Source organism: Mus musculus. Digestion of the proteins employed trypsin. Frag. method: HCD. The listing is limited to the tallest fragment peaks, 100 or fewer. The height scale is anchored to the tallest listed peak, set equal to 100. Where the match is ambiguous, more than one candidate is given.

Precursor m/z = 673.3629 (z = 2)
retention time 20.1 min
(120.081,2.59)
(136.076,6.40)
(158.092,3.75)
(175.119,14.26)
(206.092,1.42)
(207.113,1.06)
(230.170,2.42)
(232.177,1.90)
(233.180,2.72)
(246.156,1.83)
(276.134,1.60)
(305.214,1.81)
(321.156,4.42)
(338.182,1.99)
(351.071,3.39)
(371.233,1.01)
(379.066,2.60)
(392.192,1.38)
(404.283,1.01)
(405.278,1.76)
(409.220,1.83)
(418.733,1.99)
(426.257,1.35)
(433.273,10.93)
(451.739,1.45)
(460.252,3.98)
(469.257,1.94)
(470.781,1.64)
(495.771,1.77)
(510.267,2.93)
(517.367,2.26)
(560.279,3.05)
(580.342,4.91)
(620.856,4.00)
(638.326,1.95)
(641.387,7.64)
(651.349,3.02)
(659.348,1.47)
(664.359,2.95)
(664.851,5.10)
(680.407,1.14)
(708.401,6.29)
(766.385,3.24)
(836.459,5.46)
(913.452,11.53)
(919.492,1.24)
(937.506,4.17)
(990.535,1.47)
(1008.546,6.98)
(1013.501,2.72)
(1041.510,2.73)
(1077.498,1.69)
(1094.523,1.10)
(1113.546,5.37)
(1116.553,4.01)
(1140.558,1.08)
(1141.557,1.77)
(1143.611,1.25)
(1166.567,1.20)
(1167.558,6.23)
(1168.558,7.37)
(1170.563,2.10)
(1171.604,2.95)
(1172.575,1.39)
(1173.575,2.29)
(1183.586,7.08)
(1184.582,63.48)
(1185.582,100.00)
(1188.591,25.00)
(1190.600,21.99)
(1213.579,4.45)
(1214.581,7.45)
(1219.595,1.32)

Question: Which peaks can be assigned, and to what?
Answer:
y1: 175.119
y7: 913.452
b1: 433.273
b6: 1008.546
immonium Y: 136.076
b3: 708.401
b4: 836.459
precursor-17^2+: 664.851
b2: 580.342
y2-17: 321.156
b5: 937.506
y1-17: 158.092
y6: 766.385
precursor-18^2+: 664.359
b7: 1171.604
y4: 510.267
immonium F: 120.081
y2: 338.182
y5: 638.326
y3: 409.220
cleaved tag: 305.214
a1: 405.278
b6-18: 990.535
y3-17: 392.192
a7: 1143.611
b5-18: 919.492
a3: 680.407

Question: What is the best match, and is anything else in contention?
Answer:
1) (+304.21)-QFQQTAYR (prob. 0.99)